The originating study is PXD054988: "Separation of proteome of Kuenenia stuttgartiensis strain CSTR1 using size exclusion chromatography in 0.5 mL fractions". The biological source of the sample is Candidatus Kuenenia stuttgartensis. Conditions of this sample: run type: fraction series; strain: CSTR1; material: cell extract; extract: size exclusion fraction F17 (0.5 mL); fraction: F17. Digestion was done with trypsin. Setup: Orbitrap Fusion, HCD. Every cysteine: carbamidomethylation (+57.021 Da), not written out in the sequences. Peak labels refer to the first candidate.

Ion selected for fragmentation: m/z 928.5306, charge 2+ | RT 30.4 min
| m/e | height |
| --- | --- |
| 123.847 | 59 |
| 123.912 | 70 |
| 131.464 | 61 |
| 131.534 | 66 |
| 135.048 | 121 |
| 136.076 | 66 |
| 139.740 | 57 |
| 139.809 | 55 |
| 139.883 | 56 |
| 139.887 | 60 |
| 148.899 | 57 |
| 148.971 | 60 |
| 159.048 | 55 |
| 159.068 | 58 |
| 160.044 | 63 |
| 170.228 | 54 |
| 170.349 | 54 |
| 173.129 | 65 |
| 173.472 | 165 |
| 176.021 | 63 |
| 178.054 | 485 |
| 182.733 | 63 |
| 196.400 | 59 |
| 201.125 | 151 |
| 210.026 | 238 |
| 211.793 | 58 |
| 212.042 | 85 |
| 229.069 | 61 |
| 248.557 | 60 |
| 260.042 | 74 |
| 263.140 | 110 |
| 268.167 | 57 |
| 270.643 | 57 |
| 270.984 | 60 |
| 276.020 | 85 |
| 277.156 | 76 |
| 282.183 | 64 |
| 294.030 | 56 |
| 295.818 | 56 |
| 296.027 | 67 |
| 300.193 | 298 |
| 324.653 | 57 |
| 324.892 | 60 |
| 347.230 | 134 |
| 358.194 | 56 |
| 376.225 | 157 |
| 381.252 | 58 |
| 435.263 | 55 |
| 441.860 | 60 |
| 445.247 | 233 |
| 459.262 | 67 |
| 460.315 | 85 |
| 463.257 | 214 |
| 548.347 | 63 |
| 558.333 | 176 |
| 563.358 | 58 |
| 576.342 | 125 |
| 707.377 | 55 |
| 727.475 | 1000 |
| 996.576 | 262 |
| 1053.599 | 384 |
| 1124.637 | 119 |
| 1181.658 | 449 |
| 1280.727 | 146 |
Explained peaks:
136.076 Y immonium
173.129 a2+
201.125 b2+
263.140 internal-VY
268.167 internal-PGL
277.156 internal-YL
282.183 b3-H2O+
300.193 b3+
347.230 y3+
376.225 internal-IVY
381.252 internal-PGLI
435.263 a4+
445.247 b4-H2O+
460.315 y4+
463.257 b4+
548.347 a5+
558.333 b5-H2O+
576.342 b5+
727.475 y7+
996.576 y10+
1053.599 y11+
1124.637 y12+
1181.658 y13+
1280.727 y14+
Peptide: SIVYLVGAGPGDPGLITVK
Probability correct: 99%
Next best: none
Modifications: none
Share of listed intensity explained: 59%
Bond coverage: 11 of 18
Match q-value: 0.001
Observed mass: 1855.047 Da
Order taken from the database: S1-I2, P10-D12, P13-L15, T17-K19